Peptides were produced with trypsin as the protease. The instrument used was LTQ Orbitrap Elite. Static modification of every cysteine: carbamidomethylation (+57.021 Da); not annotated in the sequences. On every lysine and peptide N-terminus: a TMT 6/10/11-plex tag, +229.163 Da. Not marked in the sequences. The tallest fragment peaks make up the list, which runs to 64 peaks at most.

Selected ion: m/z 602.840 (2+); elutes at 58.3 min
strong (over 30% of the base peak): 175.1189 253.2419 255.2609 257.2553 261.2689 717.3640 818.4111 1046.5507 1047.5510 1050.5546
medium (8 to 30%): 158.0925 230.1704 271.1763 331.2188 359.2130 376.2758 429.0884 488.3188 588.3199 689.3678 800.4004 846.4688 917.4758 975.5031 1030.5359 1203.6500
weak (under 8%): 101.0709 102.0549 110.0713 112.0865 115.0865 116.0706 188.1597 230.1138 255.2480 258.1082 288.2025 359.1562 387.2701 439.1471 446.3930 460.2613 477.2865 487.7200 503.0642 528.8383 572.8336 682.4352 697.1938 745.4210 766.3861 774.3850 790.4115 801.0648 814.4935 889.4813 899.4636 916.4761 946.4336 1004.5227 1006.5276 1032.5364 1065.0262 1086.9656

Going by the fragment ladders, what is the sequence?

Converting the precursor at m/z 602.840 (2+) to neutral mass gives 1203.665 Da.

y ions, from the C-terminus, starting at water plus a proton (19.018):
y1 175.1189: +156.1011 = R
y2 288.2025: +113.0836 = L/I
y3 387.2701: +99.0676 = V
y4 488.3188: +101.0487 = T
y6 745.4210: +257.1022 = a gap that may be A + W, or C(+57.02) + P, or E + Q (this step gives no order)
y7 846.4688: +101.0478 = T
From the last y ion up to MH+: 358.20 = E with the terminal +229.16

The b series goes from the N-terminus, and its starting value is a proton (1.007):
b1 359.2130: +358.2057 = E with the terminal +229.16
b2 460.2613: +101.0483 = T
b3 588.3199: +128.0586 = Q
b4 717.3640: +129.0441 = E
b5 818.4111: +101.0471 = T
b6 917.4758: +99.0647 = V
End of the b ladder to MH+ - H2O: 269.19 = a gap that may be L/I + R (this step gives no order)

We match the spectrum to ETQETVLR, calculated mass 1203.666 Da. Note that the steps do not separate L from I.

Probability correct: 0.99
Fragment ions: {"101.0709": "immonium Q", "102.0549": "immonium E", "112.0865": "immonium R-NH3", "158.0925": "y1-NH3", "175.1189": "y1", "230.1704": "tag ion", "271.1763": "y2-NH3", "288.2025": "y2", "331.2188": "a1", "359.1562": "TQE internal", "359.2130": "b1", "387.2701": "y3", "460.2613": "b2", "488.3188": "y4", "588.3199": "b3", "689.3678": "a4", "717.3640": "b4", "745.4210": "y6", "790.4115": "a5", "800.4004": "b5-H2O", "818.4111": "b5", "846.4688": "y7", "889.4813": "a6", "899.4636": "b6-H2O", "917.4758": "b6"}